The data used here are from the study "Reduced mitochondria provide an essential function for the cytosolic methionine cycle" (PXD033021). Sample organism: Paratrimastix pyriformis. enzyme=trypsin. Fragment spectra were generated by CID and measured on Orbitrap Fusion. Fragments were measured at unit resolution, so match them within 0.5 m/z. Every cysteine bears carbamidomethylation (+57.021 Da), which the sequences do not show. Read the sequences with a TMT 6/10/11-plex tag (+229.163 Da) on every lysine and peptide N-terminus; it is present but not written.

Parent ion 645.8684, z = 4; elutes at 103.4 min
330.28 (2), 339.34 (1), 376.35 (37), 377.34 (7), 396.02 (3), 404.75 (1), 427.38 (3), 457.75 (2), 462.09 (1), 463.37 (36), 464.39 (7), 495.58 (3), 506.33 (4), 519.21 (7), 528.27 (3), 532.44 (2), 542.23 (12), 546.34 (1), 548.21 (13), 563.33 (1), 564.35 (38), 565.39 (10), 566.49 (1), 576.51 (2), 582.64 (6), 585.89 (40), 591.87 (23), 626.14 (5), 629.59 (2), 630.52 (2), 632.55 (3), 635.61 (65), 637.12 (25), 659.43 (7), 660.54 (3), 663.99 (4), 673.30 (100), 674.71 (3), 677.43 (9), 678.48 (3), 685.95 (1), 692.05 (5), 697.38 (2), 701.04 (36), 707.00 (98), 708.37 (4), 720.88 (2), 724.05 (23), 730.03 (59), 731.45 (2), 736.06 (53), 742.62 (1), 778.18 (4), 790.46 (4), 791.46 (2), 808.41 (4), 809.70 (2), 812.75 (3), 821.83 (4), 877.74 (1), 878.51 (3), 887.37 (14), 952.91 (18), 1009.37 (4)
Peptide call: EASHKPYVIASMMLTSK (confidence 99%)
Elemental formula: C107[13C]12H197N24[15N]3O31S2 | Matched intensity: 66% | Bonds covered: 8 of 16 | Source protein: ornithine carbamoyltransferase (PAPYR_676, M4QW99) | Protein positions: 374-390 | Protein's organism: Paratrimastix pyriformis | Residues whose order the peaks leave open: E1-K5, P6-A10
Fragment assignments:
* 376.35 = y1
* 463.37 = y2
* 564.35 = y3
* 677.43 = y4
* 808.41 = y5
* 506.33 = b5++
* 778.18 = b10++
* 548.21 = b11+++
* 887.37 = b12++
* 591.87 = b12+++
* 952.91 = b13++
* 635.61 = b13+++
* 673.30 = b14+++
* 707.00 = b15+++
* 736.06 = b16+++
* 659.43 = y4-H2O
* 790.46 = y5-H2O
* 377.34 = y1 M+1
* 464.39 = y2 M+1
* 565.39 = y3 M+1
* 660.54 = y4-H2O M+1
* 678.48 = y4 M+1
* 791.46 = y5-H2O M+1